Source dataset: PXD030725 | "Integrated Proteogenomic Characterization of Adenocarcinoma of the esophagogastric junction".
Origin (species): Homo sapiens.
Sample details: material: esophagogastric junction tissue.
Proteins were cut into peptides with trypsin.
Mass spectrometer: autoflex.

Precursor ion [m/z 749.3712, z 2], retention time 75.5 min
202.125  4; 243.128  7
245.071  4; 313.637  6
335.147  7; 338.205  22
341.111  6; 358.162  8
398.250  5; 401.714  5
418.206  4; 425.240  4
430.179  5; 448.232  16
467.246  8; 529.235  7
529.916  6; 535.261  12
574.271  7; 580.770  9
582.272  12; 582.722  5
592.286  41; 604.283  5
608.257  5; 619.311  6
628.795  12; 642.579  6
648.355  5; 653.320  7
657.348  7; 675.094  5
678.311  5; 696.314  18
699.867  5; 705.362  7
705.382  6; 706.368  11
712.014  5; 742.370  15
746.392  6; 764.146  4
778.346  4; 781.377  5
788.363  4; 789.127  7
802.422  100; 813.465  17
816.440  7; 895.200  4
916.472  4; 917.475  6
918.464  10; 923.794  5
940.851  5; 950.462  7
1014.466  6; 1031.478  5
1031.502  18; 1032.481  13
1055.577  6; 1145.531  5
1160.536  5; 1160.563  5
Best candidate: [Gln->pyro-Glu]-QIIEDNPLGSLC[Carbamidomethyl]R
How sure: 0.99
PTMs: cyclisation to pyroglutamate on the N-terminus and carbamidomethylation on C12; Molecular formula: C63H104N18O22S; Precursor mass error: -1.0 ppm; Bonds covered: 9 of 12; Protein match: 1-phosphatidylinositol 4,5-bisphosphate phosphodiesterase gamma-2 (PLCG2, P16885); Position in protein: 838-850; Species: Homo sapiens; Measured neutral mass: 1496.728 Da
Annotation: 335.147 (y2) | 338.205 (b3) | 358.162 (int IED) | 401.714 (y7^2) | 448.232 (y3) | 467.246 (b4) | 535.261 (y4) | 574.271 (y5-H2O) | 580.770 (y10^2) | 582.272 (b5) | 592.286 (y5) | 628.795 (y11-NH3^2) | 678.311 (b6-H2O) | 696.314 (b6) | 705.362 (y6) | 802.422 (y7) | 916.472 (y8) | 1014.466 (y9-NH3) | 1031.502 (y9) | 1032.481 (b10-H2O) | 1160.536 (y10)